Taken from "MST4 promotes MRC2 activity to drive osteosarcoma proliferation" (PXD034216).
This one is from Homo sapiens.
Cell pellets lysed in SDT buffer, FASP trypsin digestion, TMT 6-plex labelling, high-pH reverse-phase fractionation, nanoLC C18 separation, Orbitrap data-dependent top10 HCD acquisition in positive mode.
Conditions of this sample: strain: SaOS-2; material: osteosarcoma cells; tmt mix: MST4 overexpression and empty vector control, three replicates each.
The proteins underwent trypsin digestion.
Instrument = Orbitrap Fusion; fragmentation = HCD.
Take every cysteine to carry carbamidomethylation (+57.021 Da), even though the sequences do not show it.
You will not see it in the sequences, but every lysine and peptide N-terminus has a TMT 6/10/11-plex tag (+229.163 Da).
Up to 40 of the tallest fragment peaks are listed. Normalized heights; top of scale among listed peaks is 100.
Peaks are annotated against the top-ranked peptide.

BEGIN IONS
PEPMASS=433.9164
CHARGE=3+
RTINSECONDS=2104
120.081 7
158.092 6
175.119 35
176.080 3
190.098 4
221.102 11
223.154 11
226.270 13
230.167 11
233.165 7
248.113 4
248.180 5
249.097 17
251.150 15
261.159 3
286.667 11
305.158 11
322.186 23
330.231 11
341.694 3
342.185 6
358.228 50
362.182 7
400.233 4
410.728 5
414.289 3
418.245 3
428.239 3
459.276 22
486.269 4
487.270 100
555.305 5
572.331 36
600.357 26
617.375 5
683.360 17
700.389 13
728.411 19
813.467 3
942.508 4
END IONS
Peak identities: 487.270 b2, 358.228 b1, 572.331 y4, 175.119 y1, 600.357 b3, 322.186 y2, 459.276 a2, 728.411 b4, 683.360 y5-NH3, 251.150 int(HL), 700.389 y5, 330.231 a1, 230.167 cleaved tag, 305.158 y2-NH3, 223.154 int(HL-CO), 286.667 y4 2+, 233.165 int(LF-CO), 120.081 imm(F), 342.185 y5-NH3 2+, 158.092 y1-NH3, 555.305 y4-NH3, 942.508 y7, 261.159 int(LF), 418.245 y3-NH3, 813.467 y6, 428.239 prec-NH3 3+
Match: QEIQHLFR
Confidence: 99%
Molecular formula: C56[13C]4H95N16[15N]O15; Theoretical neutral mass: 1298.7298 Da; Error: -1.9 ppm; Bond coverage: 6 of 7; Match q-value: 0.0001; Neutral mass: 1298.727 Da